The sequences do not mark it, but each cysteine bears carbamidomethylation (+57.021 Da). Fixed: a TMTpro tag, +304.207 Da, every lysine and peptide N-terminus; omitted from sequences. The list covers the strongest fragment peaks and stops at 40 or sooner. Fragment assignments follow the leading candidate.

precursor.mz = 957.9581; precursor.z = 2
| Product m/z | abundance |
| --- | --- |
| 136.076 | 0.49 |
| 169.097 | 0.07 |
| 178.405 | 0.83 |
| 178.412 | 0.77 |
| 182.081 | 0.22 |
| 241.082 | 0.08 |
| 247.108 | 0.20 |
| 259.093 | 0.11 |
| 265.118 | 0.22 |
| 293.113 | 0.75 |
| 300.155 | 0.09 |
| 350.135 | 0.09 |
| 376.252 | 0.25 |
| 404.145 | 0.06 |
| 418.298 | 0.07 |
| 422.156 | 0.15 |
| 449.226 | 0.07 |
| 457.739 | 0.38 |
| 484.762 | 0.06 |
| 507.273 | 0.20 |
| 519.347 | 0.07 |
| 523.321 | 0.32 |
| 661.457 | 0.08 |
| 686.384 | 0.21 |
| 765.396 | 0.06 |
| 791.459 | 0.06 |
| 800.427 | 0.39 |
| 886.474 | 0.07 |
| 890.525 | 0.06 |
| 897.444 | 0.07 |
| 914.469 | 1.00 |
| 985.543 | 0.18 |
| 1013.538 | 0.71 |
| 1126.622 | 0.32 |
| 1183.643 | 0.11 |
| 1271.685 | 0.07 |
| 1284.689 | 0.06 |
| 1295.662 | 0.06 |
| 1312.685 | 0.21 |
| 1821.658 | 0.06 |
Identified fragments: y1 +Y at 182.08, b1 +A at 376.25, b2 +F at 523.32, b3 +Y at 686.38, b4 +N at 800.43, b5 +N at 914.47, b6 +V at 1013.54, b7 +L at 1126.62, b8 +G at 1183.64, b9 +E at 1312.69, y2-H2O at 293.11, y3-H2O at 422.16, b5-NH3 at 897.44, b9-NH3 at 1295.66, a5 at 886.47, a6 at 985.54, a9 at 1284.69, int(EE-H2O) at 241.08, int(EE) at 259.09, int(LGE) at 300.16, int(GEY) at 350.14, immonium Y at 136.08
Possible sequences: {"AFYNNVLGEYEEY": "99%"}
Formula: C83[13C]7H124N16[15N]2O28 | Monoisotopic mass: 1913.9008 Da | Mass error: +0.4 ppm | Protein: Ornithine aminotransferase, mitochondrial (OAT, P04181) | Taxon: Homo sapiens | Measured neutral mass: 1913.902 Da | Residues whose order the peaks leave open: Y10-E12

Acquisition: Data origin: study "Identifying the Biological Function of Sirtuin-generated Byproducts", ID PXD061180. This sample is of Homo sapiens origin. Conditions of this sample: strain: HCT116; material: cell lysate; extract: soluble fraction after 48-58 °C heat gradient; multiplexed treatments: water control, O-acetyl-ADP-ribose, ADP-ribose, nicotinamide, NAD, AMP (1 mM each). Digestion of the proteins employed trypsin. Instrument and fragmentation method: Orbitrap Fusion Lumos, HCD.